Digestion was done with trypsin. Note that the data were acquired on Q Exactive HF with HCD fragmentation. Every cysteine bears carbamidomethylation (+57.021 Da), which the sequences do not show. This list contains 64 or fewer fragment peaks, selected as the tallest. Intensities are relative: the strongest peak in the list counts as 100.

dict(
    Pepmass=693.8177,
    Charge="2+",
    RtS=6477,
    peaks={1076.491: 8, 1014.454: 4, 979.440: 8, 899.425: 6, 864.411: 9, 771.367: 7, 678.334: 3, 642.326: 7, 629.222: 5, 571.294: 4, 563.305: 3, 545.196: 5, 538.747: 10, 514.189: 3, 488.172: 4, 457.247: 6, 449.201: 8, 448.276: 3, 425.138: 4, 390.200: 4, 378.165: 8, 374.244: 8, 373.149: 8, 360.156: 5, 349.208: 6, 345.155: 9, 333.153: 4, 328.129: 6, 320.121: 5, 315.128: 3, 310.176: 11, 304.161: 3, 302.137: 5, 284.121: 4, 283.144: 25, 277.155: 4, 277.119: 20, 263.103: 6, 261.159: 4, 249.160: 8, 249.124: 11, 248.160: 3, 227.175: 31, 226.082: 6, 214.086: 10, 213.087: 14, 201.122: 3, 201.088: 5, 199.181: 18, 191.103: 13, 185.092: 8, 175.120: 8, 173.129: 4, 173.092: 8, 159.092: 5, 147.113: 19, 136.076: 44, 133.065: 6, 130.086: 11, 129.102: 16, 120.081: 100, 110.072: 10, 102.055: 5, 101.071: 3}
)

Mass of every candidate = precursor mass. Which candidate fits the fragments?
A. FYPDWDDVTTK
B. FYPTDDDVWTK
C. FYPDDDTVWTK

FYPDWDDVTTK, listed as A. Matched b and y ion counts: 10 for A, 5 for B and 6 for C.

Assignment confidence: firm, 99%
Labelled peaks:
* 147.11 = y1
* 248.16 = y2
* 349.21 = y3
* 448.28 = y4
* 563.31 = y5
* 678.33 = y6
* 864.41 = y7
* 979.44 = y8
* 1076.49 = y9
* 538.75 = y9++
* 129.10 = y1-H2O
* 130.09 = y1-NH3
* 283.14 = a2
* 173.13 = internal-VT-CO
* 185.09 = internal-PD-CO
* 201.12 = internal-VT
* 213.09 = internal-PD
* 629.22 = internal-PDWDD
* 120.08 = imm. F
* 136.08 = imm. Y
* 159.09 = imm. W